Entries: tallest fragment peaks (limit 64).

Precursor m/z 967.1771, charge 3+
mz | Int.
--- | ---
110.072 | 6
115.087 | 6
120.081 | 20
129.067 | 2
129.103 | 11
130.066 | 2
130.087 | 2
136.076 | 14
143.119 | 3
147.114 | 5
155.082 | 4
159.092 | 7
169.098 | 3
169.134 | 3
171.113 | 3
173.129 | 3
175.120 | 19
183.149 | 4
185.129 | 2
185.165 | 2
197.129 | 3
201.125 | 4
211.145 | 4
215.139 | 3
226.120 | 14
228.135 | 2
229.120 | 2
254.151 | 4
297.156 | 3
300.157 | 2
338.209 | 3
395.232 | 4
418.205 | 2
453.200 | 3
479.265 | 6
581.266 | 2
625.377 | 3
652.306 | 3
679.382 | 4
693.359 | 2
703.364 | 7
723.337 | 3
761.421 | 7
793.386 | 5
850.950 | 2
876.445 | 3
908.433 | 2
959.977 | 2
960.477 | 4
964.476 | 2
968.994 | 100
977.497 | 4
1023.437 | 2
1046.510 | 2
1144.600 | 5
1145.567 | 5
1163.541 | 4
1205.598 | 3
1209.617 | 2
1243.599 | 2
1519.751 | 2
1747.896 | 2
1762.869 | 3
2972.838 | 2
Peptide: [Gln->pyro-Glu]-QLLGISSVEEIPAQFVLQQYDNPLSK - 0.60
Identified fragments: 120.081: Imm-F | 129.103: y1-H2O | 130.087: y1-NH3 | 136.076: Imm-Y | 147.114: y1 | 197.129: a2 | 338.209: b3 | 395.232: b4 | 964.476: y8 | 1205.598: y10 | 1747.896: y15

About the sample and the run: Peptides were generated by digestion with trypsin. Note that fragmentation was by HCD.